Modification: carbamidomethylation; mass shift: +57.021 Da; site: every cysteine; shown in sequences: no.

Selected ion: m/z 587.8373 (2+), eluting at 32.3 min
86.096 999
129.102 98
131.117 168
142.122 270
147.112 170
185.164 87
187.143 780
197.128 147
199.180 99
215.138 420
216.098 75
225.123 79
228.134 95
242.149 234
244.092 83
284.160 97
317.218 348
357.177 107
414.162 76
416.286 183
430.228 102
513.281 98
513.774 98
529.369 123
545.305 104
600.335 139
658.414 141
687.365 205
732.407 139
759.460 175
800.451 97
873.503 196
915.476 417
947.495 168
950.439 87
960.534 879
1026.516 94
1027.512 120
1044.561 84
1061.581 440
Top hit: ITSNTELVGLK
Posterior probability: 0.99
Modified residues: none | Formula: C51H91N13O18 | Calculated mass: 1173.6605 Da | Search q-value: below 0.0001 | Measured neutral mass: 1173.660 Da
Labelled peaks: {"imm L/I": 86.10, "y1-H2O+": 129.10, "y1+": 147.11, "a2+": 187.14, "b2-H2O+": 197.13, "b2+": 215.14, "internal-NT": 216.10, "b3-H2O+": 284.16, "y3+": 317.22, "y4+": 416.29, "y5+": 529.37, "y6+": 658.41, "y7+": 759.46, "y8+": 873.50, "b9+": 915.48, "y9+": 960.53, "y10-NH3+": 1044.56, "y10+": 1061.58}

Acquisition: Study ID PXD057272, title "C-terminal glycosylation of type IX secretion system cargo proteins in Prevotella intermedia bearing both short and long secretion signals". Sampled organism(s): Prevotella intermedia ATCC 25611 = DSM 20706. Recorded for this sample: strain: ATCC 25611; medium: brain-heart infusion and tryptic soy broth with hemin, vitamin K and cysteine; time: 24 h growth. enzyme=trypsin. Instrument for these spectra: Orbitrap Fusion Lumos.